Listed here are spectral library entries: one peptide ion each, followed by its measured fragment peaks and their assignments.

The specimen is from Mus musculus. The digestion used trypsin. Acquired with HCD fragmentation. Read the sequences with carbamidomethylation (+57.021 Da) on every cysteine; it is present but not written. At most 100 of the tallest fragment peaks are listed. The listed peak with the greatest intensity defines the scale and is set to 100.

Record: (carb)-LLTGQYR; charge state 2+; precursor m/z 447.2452
<pre>
    {106.087, 38}
    {111.163, 3}
    {113.400, 3}
    {120.081, 25}
    {129.102, 74} a1+
    {149.023, 12}
    {149.045, 4}
    {156.102, 5}
    {157.097, 53} b1+
    {158.093, 10} y1-NH3+
    {167.055, 13}
    {169.053, 4}
    {170.118, 11}
    {171.150, 3}
    {171.780, 3}
    {175.119, 31} y1+
    {177.102, 3}
    {183.113, 3}
    {199.180, 20}
    {200.140, 3}
    {201.123, 64}
    {209.117, 5}
    {224.129, 4}
    {225.043, 3}
    {227.175, 3}
    {229.118, 10}
    {259.165, 3}
    {270.182, 4} b2+
    {287.136, 3} int(TGQ)
    {321.156, 11} y2-NH3+
    {338.183, 5} y2+
    {344.145, 3}
    {359.029, 22}
    {360.195, 3} y6-H2O++
    {361.026, 80}
    {394.222, 3}
    {420.189, 3}
    {429.259, 3}
    {437.214, 14}
    {466.242, 5} y3+
    {523.262, 51} y4+
    {537.281, 3}
    {550.299, 18}
    {580.279, 3}
    {606.302, 3} y5-H2O+
    {624.310, 100} y5+
    {634.292, 13}
    {650.366, 4}
    {665.325, 33}
    {680.365, 4}
    {719.383, 12}
    {737.394, 45} y6+
</pre>
Est. probability: 90%

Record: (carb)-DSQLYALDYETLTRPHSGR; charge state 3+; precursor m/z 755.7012
<pre>
    {101.071, 7} imm(Q)
    {120.081, 17}
    {129.102, 10}
    {131.045, 8} a1+
    {136.076, 30} imm(Y)
    {147.113, 16}
    {157.061, 6}
    {159.040, 33} b1+
    {159.076, 8}
    {159.092, 6}
    {175.119, 10} y1+
    {198.087, 7} int(SQ-H2O)
    {203.066, 6}
    {216.098, 25} int(SQ)
    {228.061, 8} b2-H2O+
    {245.088, 28}
    {246.071, 6} b2+
    {272.173, 6}
    {305.658, 7}
    {313.114, 20}
    {325.188, 6}
    {331.124, 7}
    {338.109, 8}
    {343.197, 15}
    {356.120, 63} b3-H2O+
    {357.248, 6}
    {374.130, 37} b3+
    {456.279, 16}
    {470.333, 5}
    {487.214, 24} b4+
    {512.785, 5} y9++
    {541.346, 10}
    {553.284, 21} y5+
    {587.798, 7}
    {619.798, 17}
    {620.299, 20}
    {654.426, 5}
    {658.838, 41} y11++
    {682.319, 6}
    {716.351, 31} y12++
    {772.892, 43} y13++
    {782.487, 8}
    {808.411, 89} y14++
    {881.939, 6}
    {889.944, 100} y15++
    {945.547, 7}
    {946.481, 47} y16++
    {984.570, 29}
    {999.565, 7}
    {1007.540, 8} y9-NH3+
    {1055.609, 7}
    {1174.586, 21}
    {1238.589, 20}
    {1338.668, 7}
</pre>
Est. probability: 90%